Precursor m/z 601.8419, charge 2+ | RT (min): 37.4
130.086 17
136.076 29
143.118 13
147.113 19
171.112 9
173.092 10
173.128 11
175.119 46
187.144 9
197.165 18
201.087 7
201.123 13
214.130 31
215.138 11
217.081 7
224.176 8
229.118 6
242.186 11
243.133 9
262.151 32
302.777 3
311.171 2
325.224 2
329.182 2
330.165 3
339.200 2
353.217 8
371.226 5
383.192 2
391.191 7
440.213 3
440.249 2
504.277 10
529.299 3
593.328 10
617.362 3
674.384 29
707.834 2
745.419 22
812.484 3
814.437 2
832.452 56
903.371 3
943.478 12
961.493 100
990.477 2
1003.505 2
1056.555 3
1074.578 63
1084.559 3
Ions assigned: 961.49 (y9); 1074.58 (y10); 832.45 (y8); 175.12 (y1); 262.15 (y2); 674.38 (y6); 745.42 (y7); 143.12 (internal GI-CO); 943.48 (y9-H2O); 242.19 (b2); 215.14 (internal LE-CO); 504.28 (y4); 593.33 (precursor-NH3++); 171.11 (internal GI); 243.13 (internal LE); 224.18 (b2-H2O); 353.22 (b3-H2O); 217.08 (internal ES); 391.19 (y3); 371.23 (b3); 617.36 (y5); 812.48 (b8); 330.17 (internal LES); 529.30 (b5); 814.44 (y8-H2O); 329.18 (y6-NH3++); 440.25 (b4-H2O)
Candidates:
1) KLESAGIIESR | 99%
Mods: none
Monoisotopic mass: 1201.6667 Da
Error: +2.2 ppm
Matched intensity: 71%
Bonds covered: 10 of 10
Order not shown by the fragments: none

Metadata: The protease here was trypsin. Which instrument? Q Exactive.